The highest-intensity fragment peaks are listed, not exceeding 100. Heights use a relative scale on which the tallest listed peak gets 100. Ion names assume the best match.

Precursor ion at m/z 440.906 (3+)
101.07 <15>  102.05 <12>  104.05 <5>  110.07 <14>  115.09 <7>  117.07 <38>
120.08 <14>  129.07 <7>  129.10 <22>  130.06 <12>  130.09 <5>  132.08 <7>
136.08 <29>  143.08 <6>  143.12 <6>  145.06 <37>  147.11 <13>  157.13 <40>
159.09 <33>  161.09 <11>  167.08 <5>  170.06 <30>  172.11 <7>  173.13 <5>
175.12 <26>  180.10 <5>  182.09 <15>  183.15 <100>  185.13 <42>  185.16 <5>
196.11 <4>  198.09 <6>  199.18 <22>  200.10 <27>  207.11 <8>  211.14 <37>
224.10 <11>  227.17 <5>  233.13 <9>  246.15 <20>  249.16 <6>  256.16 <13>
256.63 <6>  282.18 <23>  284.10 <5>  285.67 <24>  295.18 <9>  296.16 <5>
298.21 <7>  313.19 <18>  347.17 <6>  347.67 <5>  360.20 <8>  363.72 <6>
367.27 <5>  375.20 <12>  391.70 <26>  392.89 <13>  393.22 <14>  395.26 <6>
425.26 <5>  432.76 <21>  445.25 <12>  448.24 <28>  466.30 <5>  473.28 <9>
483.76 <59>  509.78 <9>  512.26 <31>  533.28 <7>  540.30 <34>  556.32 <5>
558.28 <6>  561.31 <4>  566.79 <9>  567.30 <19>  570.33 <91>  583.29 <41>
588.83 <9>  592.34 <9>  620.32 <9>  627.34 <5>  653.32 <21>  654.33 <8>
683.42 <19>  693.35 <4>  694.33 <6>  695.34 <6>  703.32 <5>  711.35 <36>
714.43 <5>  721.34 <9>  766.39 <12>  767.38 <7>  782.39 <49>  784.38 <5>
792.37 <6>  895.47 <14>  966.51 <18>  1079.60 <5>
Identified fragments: 101.07 is immonium Q; 102.05 is immonium E; 110.07 is immonium H; 117.07 is a2; 145.06 is b2; 175.12 is y1; 224.10 is b3-H2O; 246.15 is y2; 256.16 is int. ALA; 256.63 is y4^2; 282.18 is int. PLA; 298.21 is int. LAL; 347.17 is y6-H2O^2; 347.67 is y6-NH3^2; 375.20 is y3; 391.70 is y7^2; 392.89 is y11^3; 393.22 is y11^3 iso1; 395.26 is int. PLAL; 448.24 is y8^2; 466.30 is int. PLALA; 483.76 is y9^2; 512.26 is y4; 540.30 is y10^2; 583.29 is y5; 588.83 is y11^2; 592.34 is b7-H2O; 693.35 is y6-H2O; 694.33 is y6-NH3; 711.35 is y6; 782.39 is y7; 895.47 is y8; 966.51 is y9; 1079.60 is y10
Proposed peptides:
* GSPLALAQAHEAR (0.99)
Modifications: none | Chemical formula: C56H93N19O18 | Theoretical neutral mass: 1319.6946 Da | Cleavages seen: 11 of 12 | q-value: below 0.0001 | Precursor neutral mass: 1319.696 Da | Order taken from the database: G1-S2
Likely co-fragmented peptide: QAIPLANR (2+, m/z 441.76): 200.10 is b2; 313.19 is b3; 360.20 is y3; 473.28 is y4; 570.33 is y5; 683.42 is y6

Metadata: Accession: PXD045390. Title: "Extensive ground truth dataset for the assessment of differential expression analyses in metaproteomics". Peptides were generated by digestion with trypsin. Measured on Orbitrap Exploris 480 (HCD).